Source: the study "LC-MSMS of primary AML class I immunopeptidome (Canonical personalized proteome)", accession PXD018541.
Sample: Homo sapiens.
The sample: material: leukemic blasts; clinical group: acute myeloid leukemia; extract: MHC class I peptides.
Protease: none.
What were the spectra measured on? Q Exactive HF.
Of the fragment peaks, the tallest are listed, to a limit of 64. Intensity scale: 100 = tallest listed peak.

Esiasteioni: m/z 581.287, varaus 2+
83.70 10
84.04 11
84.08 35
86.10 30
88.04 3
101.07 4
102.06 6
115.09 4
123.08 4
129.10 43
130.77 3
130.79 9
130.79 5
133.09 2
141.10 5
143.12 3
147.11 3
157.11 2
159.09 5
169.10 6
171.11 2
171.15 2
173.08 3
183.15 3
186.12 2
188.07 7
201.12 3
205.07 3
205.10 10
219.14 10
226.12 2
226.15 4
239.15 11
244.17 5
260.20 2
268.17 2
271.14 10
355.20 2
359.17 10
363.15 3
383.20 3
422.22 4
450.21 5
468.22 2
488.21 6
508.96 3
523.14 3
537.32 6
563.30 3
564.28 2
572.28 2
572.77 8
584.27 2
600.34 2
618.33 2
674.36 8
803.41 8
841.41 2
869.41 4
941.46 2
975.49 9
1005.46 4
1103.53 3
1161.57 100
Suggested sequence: RSDELREAW (prob. 0.98)
Modifications: none
Chemical formula: C49H76N16O17
Intensity explained: 45%
From protein: Glucose-6-phosphate 1-dehydrogenase (G6PD, P11413)
Position in protein: 454-462
Taxon: Homo sapiens
Observed mass: 1160.559 Da
Order not fixed by the main ion series: S2-D3, L5-A8
Explained peaks: imm(E-H2O) (84.04) | imm(L/I) (86.10) | imm(D) (88.04) | imm(E) (102.06) | imm(W) (159.09) | y1 (205.10) | b3 (359.17) | b4 (488.21) | parent-H2O^2 (572.28) | parent-NH3^2 (572.77) | b5-NH3 (584.27) | y5 (674.36) | y6 (803.41) | b7-NH3 (869.41) | y8 (1005.46) | parent (1161.57)